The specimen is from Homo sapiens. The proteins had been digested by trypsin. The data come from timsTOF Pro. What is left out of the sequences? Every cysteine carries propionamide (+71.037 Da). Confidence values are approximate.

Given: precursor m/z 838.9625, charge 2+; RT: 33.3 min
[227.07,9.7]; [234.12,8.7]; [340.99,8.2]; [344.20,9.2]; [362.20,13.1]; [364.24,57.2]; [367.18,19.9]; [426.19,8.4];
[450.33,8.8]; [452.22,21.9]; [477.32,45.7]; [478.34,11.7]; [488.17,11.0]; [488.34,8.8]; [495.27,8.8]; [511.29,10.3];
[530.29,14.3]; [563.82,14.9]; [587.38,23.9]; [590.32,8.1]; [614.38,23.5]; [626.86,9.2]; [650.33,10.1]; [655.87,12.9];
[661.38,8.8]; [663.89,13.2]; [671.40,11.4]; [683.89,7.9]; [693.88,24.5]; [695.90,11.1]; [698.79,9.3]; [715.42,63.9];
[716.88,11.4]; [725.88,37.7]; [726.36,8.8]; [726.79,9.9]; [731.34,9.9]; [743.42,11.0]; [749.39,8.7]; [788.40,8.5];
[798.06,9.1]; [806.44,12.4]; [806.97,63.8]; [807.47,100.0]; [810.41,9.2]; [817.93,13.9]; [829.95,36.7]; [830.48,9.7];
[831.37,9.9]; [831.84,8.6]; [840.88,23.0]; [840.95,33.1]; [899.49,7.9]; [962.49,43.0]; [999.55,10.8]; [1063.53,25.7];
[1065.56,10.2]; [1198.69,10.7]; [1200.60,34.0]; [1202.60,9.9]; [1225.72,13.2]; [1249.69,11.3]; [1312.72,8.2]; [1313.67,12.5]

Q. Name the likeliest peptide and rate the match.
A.
1. IIHLHTPATAAVSAM[+15.9949]K	99%

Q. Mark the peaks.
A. 364.24 (b_3), 452.22 (y_4), 477.32 (b_4), 511.29 (int(PATAAV)), 563.82 (b_11^2), 614.38 (b_5), 693.88 (y_14-CH4SO^2), 715.42 (b_6), 716.88 (y_14-H2O^2), 725.88 (y_14^2), 806.97 (precursor-CH4SO^2), 807.47 (precursor-CH4SO^2 13C), 829.95 (precursor-H2O^2), 962.49 (y_10), 999.55 (y_11-CH4SO), 1063.53 (y_11), 1200.60 (y_12), 1225.72 (b_12), 1249.69 (y_13-CH4SO), 1312.72 (b_13), 1313.67 (y_13)

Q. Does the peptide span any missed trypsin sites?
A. The peptide contains none.

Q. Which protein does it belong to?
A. Beta-adducin (ADD2, P35612), residues 225 to 240.